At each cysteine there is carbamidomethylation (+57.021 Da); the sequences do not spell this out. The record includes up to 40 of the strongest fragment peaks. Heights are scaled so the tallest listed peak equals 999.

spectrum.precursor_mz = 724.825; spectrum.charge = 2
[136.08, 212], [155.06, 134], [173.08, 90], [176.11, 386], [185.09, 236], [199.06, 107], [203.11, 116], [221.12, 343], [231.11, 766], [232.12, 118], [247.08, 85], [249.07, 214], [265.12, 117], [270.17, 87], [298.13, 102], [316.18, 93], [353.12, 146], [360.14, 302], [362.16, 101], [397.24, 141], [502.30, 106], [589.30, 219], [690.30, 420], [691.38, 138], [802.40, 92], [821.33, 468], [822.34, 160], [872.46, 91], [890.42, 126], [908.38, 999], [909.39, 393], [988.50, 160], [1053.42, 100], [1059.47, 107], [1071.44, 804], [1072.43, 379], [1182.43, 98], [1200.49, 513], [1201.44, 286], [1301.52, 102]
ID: FTEYSMTSSVMR(+10.01)
Match confidence: 99%
Mods: a heavy SILAC label on R12
Formula: C55[13C]6H95N11[15N]4O21S2
Intensity explained: 80%
Backbone bonds with an ion: 10 of 11
Protein's organism: Homo sapiens
Measured neutral mass: 1447.635 Da
Order not shown by the fragments: S9-V10
Fragment annotation:
mz,ion
136.08,Imm-Y
185.09,y1
221.12,a2
231.11,b2-H2O
249.07,b2
298.13,y2-H2O
316.18,y2
360.14,b3-H2O
397.24,y3-H2O
502.30,y4
589.30,y5
690.30,y6
691.38,y6 isotope
821.33,y7
822.34,y7 isotope
890.42,y8-H2O
908.38,y8
909.39,y8 isotope
1053.42,y9-H2O
1071.44,y9
1072.43,y9 isotope
1182.43,y10-H2O
1200.49,y10
1201.44,y10 isotope
1301.52,y11

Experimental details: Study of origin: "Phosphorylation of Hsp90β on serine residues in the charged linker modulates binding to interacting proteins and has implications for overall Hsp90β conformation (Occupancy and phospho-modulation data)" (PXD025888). Organism(s): Homo sapiens. The data come from Orbitrap Fusion. Fragment masses are of low resolution, good to about 0.5 m/z.